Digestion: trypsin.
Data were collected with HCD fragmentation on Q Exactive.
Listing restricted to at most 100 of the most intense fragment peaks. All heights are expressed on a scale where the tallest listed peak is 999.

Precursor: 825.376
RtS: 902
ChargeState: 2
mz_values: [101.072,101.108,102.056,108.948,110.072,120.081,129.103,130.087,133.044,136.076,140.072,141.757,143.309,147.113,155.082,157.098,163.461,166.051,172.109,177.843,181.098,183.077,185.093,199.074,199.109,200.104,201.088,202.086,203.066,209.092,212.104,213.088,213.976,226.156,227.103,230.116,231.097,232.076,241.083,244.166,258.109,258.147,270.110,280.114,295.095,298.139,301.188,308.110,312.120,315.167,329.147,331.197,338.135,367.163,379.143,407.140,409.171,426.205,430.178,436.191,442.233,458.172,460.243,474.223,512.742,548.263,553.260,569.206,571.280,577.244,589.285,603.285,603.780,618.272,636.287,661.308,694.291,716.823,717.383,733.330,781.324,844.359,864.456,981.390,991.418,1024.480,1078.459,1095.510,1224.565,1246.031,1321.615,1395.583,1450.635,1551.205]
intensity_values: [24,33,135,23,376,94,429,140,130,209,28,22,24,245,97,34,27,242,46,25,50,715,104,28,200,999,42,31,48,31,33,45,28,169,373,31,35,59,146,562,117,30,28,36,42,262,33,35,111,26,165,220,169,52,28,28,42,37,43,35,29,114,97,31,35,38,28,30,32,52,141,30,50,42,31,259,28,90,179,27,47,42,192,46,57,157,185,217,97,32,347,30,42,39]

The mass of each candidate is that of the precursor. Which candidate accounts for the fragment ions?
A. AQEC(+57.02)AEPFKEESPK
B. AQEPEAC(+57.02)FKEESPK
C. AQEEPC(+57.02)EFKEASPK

AQEPEAC(+57.02)FKEESPK (B).

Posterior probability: 99%
Fragment annotation: b2 at 200.104; b2-NH3 at 183.077; y2 at 244.166; y1-H2O at 129.103; int. EP at 227.103; y11 at 1321.615; int. PEA at 298.139; y11 2+ at 661.308; y1 at 147.113; y3 at 331.197; y9 at 1095.510; int. EP-CO at 199.109; y7 at 864.456; y6 at 717.383; y2-H2O at 226.156; b3 at 329.147; y8 at 1024.480; y5 at 589.285; y1-NH3 at 130.087; immonium E at 102.056; immonium C(cam) at 133.044; int. QE at 258.109; int. PEAC(+57.02) at 458.172; b3-NH3 at 312.120; int. SP at 185.093; y10 at 1224.565; y4 at 460.243; immonium F at 120.081; y12-H2O 2+ at 716.823; int. AC(+57.02) at 232.076; y10-H2O 2+ at 603.780; a2 at 172.109; b4-NH3 at 409.171; y12 at 1450.635; int. EA at 201.088; y9 2+ at 548.263; b4 at 426.205; int. C(+57.02)F-CO at 280.114; y8 2+ at 512.742; int. C(+57.02)F at 308.110; int. SP-CO at 157.098; immonium K at 101.108; y5-H2O at 571.280; int. EP-H2O at 209.092; int. KEES at 474.223; int. QE-CO at 230.116; int. KE at 258.147; y4-H2O at 442.233; int. AC(+57.02)F at 379.143; immonium Q at 101.072